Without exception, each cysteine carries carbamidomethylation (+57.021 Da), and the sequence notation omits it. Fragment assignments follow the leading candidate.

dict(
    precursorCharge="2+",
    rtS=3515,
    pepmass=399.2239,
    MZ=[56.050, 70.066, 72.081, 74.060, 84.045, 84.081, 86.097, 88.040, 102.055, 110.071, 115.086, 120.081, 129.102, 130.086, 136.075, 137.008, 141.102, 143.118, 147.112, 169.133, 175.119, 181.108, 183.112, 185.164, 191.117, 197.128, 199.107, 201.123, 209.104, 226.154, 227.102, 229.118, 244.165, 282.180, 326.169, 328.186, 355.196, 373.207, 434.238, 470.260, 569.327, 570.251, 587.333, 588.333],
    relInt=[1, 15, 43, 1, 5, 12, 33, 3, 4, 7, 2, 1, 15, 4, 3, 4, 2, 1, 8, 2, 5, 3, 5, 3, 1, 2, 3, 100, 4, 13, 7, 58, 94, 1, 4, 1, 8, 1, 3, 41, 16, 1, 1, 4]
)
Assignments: {"a2": 201.12, "y2": 244.17, "b2": 229.12, "imm V": 72.08, "y4": 470.26, "imm L/I": 86.10, "y5": 569.33, "y1-H2O": 129.10, "imm P": 70.07, "y2-H2O": 226.15, "imm K-NH3": 84.08, "y3-H2O": 355.20, "y1": 147.11, "PE internal": 227.10, "imm E-H2O": 84.05, "VPE internal": 326.17, "imm E": 102.06, "y1-NH3": 130.09, "PE-CO internal": 199.11, "imm D": 88.04, "VP internal": 197.13, "VP-CO internal": 169.13, "y3": 373.21, "b3": 328.19}
Candidate: LDVPEPK, confident
Modified residues: none
Error: +0.2 ppm
Bond coverage: 5 of 6
Protein match: Obscurin, cytoskeletal calmodulin and titin-interacting RhoGEF (Obscn, A0A0G2JUP3)
Location: 1615-1621
Measured neutral mass: 796.433 Da
Stretches of unproven order: L1-D2

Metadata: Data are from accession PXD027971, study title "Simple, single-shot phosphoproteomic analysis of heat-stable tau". Species in the dataset: Macaca mulatta and Rattus norvegicus. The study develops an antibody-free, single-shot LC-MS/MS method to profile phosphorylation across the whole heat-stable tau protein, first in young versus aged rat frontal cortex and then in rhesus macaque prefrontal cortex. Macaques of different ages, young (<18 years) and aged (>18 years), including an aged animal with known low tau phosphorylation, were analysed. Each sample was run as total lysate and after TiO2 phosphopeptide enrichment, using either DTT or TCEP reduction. The protein sample was treated with trypsin for digestion. Run on Q Exactive.